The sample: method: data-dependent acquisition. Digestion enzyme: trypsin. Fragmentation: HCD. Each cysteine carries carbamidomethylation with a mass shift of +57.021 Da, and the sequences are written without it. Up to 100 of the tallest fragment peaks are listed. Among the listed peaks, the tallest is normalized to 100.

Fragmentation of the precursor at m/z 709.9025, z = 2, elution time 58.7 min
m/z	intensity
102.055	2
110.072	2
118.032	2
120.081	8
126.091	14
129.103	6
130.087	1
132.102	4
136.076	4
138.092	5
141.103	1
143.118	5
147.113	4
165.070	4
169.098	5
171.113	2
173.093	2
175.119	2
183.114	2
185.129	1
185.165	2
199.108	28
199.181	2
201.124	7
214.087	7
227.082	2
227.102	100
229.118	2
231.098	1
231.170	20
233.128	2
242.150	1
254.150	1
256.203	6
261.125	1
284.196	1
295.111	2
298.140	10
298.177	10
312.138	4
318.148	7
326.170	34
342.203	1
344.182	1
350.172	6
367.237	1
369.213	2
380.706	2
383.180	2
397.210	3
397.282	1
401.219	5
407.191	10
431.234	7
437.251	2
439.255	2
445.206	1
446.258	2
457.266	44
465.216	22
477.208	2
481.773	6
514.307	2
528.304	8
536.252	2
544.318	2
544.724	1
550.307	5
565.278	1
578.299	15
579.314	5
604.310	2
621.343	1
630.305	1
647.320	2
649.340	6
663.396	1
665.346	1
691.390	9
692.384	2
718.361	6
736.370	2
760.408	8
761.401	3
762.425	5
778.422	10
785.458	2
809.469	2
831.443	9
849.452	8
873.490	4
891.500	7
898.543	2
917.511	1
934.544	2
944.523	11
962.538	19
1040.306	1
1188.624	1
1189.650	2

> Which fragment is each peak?
132.102 → y1 +L
231.170 → y2 +V
457.266 → y4 +PE
528.304 → y5 +A
295.111 → b2 +FM[Oxidation]
465.216 → b3 +K[Acetyl]
578.299 → b4 +I
691.390 → b5 +I
778.422 → b6 +S
891.500 → b7 +L
446.258 → b7++
962.538 → b8 +A
481.773 → b8++
1188.624 → b10 +PE
342.203 → y3-H2O
439.255 → y4-H2O
401.219 → b3-CH4SO
760.408 → b6-H2O
380.706 → b6-H2O++
873.490 → b7-H2O
437.251 → b7-H2O++
898.543 → b8-CH4SO
944.523 → b8-H2O
550.307 → a4
934.544 → a8
298.140 → int. APE
326.170 → int. PEV
369.213 → int. SLAP
397.210 → int. APEV
397.282 → int. K[Acetyl]II
431.234 → int. M[Oxidation]K[Acetyl]I
544.318 → int. M[Oxidation]K[Acetyl]II
102.055 → E immonium
120.081 → F immonium
126.091 → K(ac)-NH3 immonium
143.118 → K(ac) immonium

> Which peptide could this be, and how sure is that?
FM[Oxidation]K[Acetyl]IISLAPEVL (probable, 90%)

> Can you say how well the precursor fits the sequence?
The error is +1.0 ppm, given a calculated m/z of 709.9018.

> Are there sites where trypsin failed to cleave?
Missed cleavages: none.

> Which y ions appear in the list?
y1, y2, y4 and y5.